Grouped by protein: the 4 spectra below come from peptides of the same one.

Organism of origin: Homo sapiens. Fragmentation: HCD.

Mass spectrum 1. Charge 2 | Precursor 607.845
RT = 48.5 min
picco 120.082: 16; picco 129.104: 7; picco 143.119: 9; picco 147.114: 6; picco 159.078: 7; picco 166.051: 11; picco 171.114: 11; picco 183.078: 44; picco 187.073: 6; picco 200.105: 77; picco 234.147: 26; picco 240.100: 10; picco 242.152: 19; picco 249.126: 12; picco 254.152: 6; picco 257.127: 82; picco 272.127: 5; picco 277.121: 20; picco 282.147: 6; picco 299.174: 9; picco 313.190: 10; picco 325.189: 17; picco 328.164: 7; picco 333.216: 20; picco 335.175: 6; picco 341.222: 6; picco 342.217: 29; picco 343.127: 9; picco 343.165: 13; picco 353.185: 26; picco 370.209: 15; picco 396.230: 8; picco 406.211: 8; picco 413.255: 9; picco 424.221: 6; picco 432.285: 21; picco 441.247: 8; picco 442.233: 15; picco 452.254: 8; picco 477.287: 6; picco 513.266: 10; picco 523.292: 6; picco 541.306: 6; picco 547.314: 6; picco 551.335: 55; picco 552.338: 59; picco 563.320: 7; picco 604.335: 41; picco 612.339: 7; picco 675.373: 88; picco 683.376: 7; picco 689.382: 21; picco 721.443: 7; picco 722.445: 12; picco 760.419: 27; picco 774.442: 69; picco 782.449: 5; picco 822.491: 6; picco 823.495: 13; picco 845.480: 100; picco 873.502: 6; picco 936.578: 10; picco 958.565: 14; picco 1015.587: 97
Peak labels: 147.11: y1 +K, 234.15: y2 +S, 333.22: y3 +V, 432.29: y4 +V, 547.31: y5 +D, 604.34: y6 +G, 675.37: y7 +A, 774.44: y8 +V, 845.48: y9 +A, 958.57: y10 +L, 1015.59: y11 +G, 200.11: b2 +AQ, 257.13: b3 +G, 370.21: b4 +L, 441.25: b5 +A, 129.10: y1-H2O, 563.32: y12-H2O^2, 183.08: b2-NH3, 240.10: b3-NH3, 353.19: b4-NH3, 424.22: b5-NH3, 523.29: b6-NH3, 342.22: a4, 413.26: a5, 143.12: int(GL-CO), 171.11: int(GL), 242.15: int(GLA), 272.13: int(GDV), 299.17: int(QGL), 341.22: int(GLAV), 343.17: int(VAGD)
ID: AQGLAVAGDVVSK
Posterior probability: 0.99
Also possible: n/a

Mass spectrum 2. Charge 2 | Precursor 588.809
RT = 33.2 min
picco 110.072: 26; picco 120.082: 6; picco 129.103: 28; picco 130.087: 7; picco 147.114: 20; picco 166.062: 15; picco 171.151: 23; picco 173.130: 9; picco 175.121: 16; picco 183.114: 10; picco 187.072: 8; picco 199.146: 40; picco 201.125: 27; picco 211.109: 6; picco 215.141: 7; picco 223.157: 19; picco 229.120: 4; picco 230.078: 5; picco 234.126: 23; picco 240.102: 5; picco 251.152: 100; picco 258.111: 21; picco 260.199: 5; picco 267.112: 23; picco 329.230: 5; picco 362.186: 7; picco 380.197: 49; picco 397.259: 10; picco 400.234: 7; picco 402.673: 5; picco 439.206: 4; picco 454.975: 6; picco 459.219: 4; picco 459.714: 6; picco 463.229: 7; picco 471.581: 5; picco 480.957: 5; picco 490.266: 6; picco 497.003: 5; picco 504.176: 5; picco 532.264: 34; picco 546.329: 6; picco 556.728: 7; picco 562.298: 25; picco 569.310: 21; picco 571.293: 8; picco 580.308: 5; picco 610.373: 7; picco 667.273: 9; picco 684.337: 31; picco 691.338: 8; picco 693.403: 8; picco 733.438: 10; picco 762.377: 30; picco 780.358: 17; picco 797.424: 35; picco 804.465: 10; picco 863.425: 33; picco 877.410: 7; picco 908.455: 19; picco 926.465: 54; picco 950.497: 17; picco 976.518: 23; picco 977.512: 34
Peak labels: 147.11: y1 +K, 260.20: y2 +L, 397.26: y3 +H, 569.31: y5 +GD, 684.34: y6 +N[+0.9840], 797.42: y7 +I, 926.47: y8 +E, 532.26: y9^2 +H, 251.15: b2 +LH, 380.20: b3 +E, 780.36: b7, 129.10: y1-H2O, 130.09: y1-NH3, 908.46: y8-H2O, 362.19: b3-H2O, 223.16: a2, 201.13: int(IN[+0.9840]-CO), 229.12: int(IN[+0.9840]), 267.11: int(HE), 110.07: Imm-H
ID: LHEIN[+0.9840]GDHLK
Posterior probability: 0.99
Also possible: n/a

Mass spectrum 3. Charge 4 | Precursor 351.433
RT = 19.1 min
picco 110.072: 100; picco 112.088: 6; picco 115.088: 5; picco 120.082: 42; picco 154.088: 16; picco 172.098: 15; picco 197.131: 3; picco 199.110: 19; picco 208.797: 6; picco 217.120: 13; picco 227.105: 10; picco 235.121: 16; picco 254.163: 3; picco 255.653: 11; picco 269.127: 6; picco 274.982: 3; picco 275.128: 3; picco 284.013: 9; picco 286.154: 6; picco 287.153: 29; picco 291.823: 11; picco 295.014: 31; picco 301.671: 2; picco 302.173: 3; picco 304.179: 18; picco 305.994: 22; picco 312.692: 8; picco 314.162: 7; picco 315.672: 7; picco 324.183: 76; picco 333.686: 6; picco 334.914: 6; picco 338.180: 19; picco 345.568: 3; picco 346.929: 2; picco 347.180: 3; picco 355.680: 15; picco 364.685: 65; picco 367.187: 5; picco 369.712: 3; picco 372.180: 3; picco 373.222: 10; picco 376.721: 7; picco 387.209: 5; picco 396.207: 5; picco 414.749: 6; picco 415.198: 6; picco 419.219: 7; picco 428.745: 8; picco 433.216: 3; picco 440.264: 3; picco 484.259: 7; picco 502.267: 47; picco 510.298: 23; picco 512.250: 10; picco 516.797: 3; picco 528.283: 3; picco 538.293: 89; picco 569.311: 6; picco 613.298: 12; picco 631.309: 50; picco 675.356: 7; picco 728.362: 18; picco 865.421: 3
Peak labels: 217.12: y2 +PT, 373.22: y3 +R, 502.27: y4 +E, 631.31: y5 +E, 728.36: y6 +P, 364.69: y6^2, 865.42: y7 +H, 433.22: y7^2, 367.19: y9^3 +PH, 419.22: y10^3 +R, 304.18: b2 +FR, 538.29: b4 +PH, 675.36: b5 +H, 338.18: b5^2, 396.21: b9^3, 199.11: y2-H2O, 484.26: y4-H2O, 613.30: y5-H2O, 355.68: y6-H2O^2, 287.15: b2-NH3, 510.30: a4, 346.93: precursor-H2O^4, 347.18: precursor-NH3^4, 227.11: int(PE), 235.12: int(PH), 254.16: int(RP), 275.13: int(HH), 286.15: int(ER), 372.18: int(PHH), 415.20: int(EER), 512.25: int(PEER), 528.28: int(RPHH), 110.07: Imm-H, 112.09: Imm-R-NH3, 120.08: Imm-F
ID: FRPHHPEERPT
Posterior probability: 0.99
Also possible: n/a

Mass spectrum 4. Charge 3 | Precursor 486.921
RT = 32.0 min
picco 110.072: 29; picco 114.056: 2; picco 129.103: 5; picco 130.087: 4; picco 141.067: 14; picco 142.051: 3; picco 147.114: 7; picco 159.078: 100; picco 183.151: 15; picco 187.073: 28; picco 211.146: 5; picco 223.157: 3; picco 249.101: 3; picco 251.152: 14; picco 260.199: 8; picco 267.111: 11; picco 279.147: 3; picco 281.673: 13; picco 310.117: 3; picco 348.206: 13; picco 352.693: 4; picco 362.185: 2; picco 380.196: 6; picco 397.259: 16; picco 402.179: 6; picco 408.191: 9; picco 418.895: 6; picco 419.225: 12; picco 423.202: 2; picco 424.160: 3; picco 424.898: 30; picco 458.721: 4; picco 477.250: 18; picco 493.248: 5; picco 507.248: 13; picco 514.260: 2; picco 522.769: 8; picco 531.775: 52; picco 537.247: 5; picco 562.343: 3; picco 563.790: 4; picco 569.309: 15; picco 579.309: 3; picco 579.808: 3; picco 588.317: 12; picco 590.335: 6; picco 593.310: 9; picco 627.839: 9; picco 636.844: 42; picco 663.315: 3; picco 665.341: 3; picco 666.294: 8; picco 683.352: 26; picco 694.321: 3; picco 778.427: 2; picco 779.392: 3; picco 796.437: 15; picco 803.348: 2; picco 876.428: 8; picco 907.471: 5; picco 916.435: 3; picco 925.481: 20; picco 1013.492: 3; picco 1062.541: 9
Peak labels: 147.11: y1 +K, 260.20: y2 +L, 397.26: y3 +H, 569.31: y5 +GD, 683.35: y6 +N, 796.44: y7 +I, 925.48: y8 +E, 1062.54: y9 +H, 531.78: y9^2, 588.32: y10^2 +L, 636.84: y11^2 +P, 424.90: y11^3, 187.07: b2 +DA, 663.32: b6, 129.10: y1-H2O, 130.09: y1-NH3, 665.34: y6-H2O, 778.43: y7-H2O, 907.47: y8-H2O, 522.77: y9-H2O^2, 579.31: y10-H2O^2, 579.81: y10-NH3^2, 627.84: y11-H2O^2, 159.08: a2, 183.15: int(PL-CO), 211.15: int(PL), 223.16: int(LH-CO), 249.10: int(HE-H2O), 251.15: int(LH), 267.11: int(HE), 310.12: int(GDH), 348.21: int(PLH), 362.19: int(LHE-H2O), 380.20: int(LHE), 423.20: int(GDHL), 424.16: int(NGDH), 477.25: int(PLHE), 590.34: int(PLHEI), 110.07: Imm-H
ID: DAPLHEINGDHLK
Posterior probability: 0.99
Also possible: n/a

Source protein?
Glypican-4 (GPC4, O75487).

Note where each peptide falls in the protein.
DAPLHEINGDHLK (46-58), LHEINGDHLK (49-58), AQGLAVAGDVVSK (222-234), FRPHHPEERPT (365-375).

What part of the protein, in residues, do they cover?
37 out of 556 residues (7%).